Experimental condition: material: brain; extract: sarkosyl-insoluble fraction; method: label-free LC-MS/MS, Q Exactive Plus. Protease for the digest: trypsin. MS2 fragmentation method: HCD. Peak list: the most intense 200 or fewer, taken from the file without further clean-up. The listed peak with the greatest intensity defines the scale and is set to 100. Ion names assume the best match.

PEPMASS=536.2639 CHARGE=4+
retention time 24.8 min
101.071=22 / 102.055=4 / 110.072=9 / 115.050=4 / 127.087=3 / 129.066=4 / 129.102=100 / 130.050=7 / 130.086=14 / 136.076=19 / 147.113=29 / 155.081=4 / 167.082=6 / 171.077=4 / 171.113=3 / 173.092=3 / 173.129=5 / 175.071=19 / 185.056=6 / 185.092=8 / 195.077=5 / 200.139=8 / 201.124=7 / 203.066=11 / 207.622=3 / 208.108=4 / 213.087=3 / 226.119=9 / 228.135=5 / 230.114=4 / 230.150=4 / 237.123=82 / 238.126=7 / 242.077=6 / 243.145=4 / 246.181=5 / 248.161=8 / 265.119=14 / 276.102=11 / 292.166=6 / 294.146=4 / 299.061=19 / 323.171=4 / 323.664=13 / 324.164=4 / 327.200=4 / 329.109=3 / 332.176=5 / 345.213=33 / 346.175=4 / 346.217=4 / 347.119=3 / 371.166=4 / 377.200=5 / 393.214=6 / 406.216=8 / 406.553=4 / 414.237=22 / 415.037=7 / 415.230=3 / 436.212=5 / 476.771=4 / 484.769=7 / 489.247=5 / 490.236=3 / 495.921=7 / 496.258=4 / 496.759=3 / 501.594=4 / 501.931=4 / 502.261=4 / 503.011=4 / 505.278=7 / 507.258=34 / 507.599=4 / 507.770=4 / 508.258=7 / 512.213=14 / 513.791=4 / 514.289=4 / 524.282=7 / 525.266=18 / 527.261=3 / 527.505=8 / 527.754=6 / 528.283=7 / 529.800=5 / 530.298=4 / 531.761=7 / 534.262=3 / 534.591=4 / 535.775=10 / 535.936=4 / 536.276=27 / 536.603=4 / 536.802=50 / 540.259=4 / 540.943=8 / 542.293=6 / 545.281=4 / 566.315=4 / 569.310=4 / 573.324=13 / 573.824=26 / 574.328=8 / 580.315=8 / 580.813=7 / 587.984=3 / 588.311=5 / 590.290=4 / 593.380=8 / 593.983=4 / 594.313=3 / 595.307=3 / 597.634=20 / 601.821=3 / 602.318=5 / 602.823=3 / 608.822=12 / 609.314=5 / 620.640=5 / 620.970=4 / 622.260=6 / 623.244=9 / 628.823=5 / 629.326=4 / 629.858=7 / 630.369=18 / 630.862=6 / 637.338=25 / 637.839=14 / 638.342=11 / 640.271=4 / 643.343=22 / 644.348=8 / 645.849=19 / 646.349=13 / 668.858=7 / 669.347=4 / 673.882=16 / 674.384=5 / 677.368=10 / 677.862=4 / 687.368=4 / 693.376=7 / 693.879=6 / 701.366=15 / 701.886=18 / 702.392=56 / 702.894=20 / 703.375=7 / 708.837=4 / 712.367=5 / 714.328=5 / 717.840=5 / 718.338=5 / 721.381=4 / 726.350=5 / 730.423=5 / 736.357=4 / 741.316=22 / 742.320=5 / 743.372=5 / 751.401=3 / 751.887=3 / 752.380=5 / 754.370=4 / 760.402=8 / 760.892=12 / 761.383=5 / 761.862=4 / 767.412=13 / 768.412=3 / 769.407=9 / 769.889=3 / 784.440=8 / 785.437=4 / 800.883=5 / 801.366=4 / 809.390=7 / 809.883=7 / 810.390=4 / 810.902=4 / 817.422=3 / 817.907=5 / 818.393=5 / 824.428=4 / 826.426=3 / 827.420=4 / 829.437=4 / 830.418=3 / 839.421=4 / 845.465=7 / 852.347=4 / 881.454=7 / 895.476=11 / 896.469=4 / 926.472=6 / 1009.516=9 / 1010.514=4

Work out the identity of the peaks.
147.11 y1 | 248.16 y2 | 345.21 y3 | 512.21 y4 | 640.27 y5 | 741.32 y6 | 371.17 y6^2 | 726.35 y13^2 | 818.39 y15^2 | 265.12 b2 | 393.21 b3 | 507.26 b4 | 346.18 b6^2 | 580.32 b10^2 | 608.82 b11^2 | 406.22 b11^3 | 637.34 b12^2 | 701.37 b13^2 | 751.89 b14^2 | 501.59 b14^3 | 129.10 y1-H2O | 130.09 y1-NH3 | 230.15 y2-H2O | 327.20 y3-H2O | 414.24 y4-H3PO4 | 207.62 y4-H3PO4^2 | 542.29 y5-H3PO4 | 622.26 y5-H2O | 623.24 y5-NH3 | 643.34 y6-H3PO4 | 852.35 y7-NH3 | 677.37 y13-H3PO4^2 | 717.84 y13-NH3^2 | 769.41 y15-H3PO4^2 | 809.39 y15-H2O^2 | 826.43 y16-H3PO4^2 | 489.25 b4-H2O | 294.15 b5-NH3^2 | 507.77 b9-NH3^2 | 628.82 b12-NH3^2 | 743.37 b14-NH3^2 | 237.12 a2 | 531.76 prec-H2O^4 | 101.07 Imm-Q | 136.08 Imm-Y | 238.13 a2 iso1 | 346.22 y3 iso1 | 406.55 b11^3 iso1 | 501.93 b14^3 iso1 | 502.26 b14^3 iso2 | 508.26 b4 iso1 | 580.81 b10^2 iso1 | 629.33 b12-NH3^2 iso1 | 637.84 b12^2 iso1 | 638.34 b12^2 iso2 | 644.35 y6-H3PO4 iso1 | 718.34 y13-NH3^2 iso1 | 742.32 y6 iso1

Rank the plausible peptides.
TYKNPSLRAQGGQTQS(ph)PTK, probability 98%

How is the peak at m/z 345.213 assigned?
It is y3 at m/z 345.213: the last 3 residues (PTK), charge 1+.

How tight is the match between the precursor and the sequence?
The theoretical m/z is 536.2639, which gives an error of -0.1 ppm.